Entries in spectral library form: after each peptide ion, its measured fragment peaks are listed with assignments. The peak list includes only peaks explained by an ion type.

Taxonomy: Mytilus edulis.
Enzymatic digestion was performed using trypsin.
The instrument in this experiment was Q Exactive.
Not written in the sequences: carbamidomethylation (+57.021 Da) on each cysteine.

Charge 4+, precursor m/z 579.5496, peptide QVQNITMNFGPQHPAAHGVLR
820.474=1000 "y8",200.138=190 "a2",957.536=167 "y9"
620.344=162 "y12++",444.289=122 "y4",751.396=106 "y14++ iso1"
452.222=106 "b4-H2O",339.164=100 "b3-NH3",723.425=97 "y7"
410.741=97 "y8++",591.822=95 "y11++",750.889=94 "y14++"
226.117=91 "internal PQ",581.352=90 "y5",479.270=80 "y9++"
652.390=79 "y6",694.370=78 "y13++ iso1",693.866=78 "y13++"
816.408=70 "y15++",566.291=69 "b5-NH3",742.376=67 "y14-NH3++"
175.118=67 "y1",356.191=64 "b3",666.353=63 "b6-H2O"
228.133=61 "b2",420.195=58 "internal GPQH",803.451=57 "y8-NH3"
211.107=57 "b2-NH3",338.178=52 "b3-H2O",243.108=52 "internal QN"
453.211=50 "b4-NH3",667.342=49 "b6-NH3",565.300=46 "b5-H2O"
470.235=42 "b4"
Posterior probability: 0.99

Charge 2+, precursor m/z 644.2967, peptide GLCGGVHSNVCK
133.042=1000 "imm C(cam)",143.117=843 "a2",744.345=607 "y6"
307.143=583 "y2",957.453=522 "y9",129.102=519 "y1-H2O"
559.245=440 "y10++",607.283=395 "y5",147.112=391 "y1"
110.071=388 "imm H",1117.475=333 "y10",275.080=223 "internal CGG"
438.208=141 "internal VHSN",981.466=138 "b10",171.112=132 "b2"
130.086=123 "y1-NH3",520.262=115 "y4",882.383=113 "b9"
900.435=83 "y8",218.058=79 "internal CG",290.114=74 "y2-NH3"
214.119=61 "internal NV"
Posterior probability: 0.90

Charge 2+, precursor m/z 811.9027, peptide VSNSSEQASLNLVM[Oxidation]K
129.102=1000 "y1-H2O",294.147=925 "y2",820.460=804 "y7"
827.493=561 "y8-CH4SO",891.488=549 "y8",393.213=509 "y3"
756.456=487 "y7-CH4SO",1171.631=217 "y11-CH4SO",506.296=208 "y4"
1002.529=201 "y9-NH3",187.106=198 "b2",230.149=192 "y2-CH4SO"
1084.592=188 "y10-CH4SO",733.424=184 "y6",1148.598=178 "y10"
147.112=152 "y1",130.085=151 "y1-NH3",620.339=148 "y5"
669.425=143 "y6-CH4SO"
Posterior probability: 0.99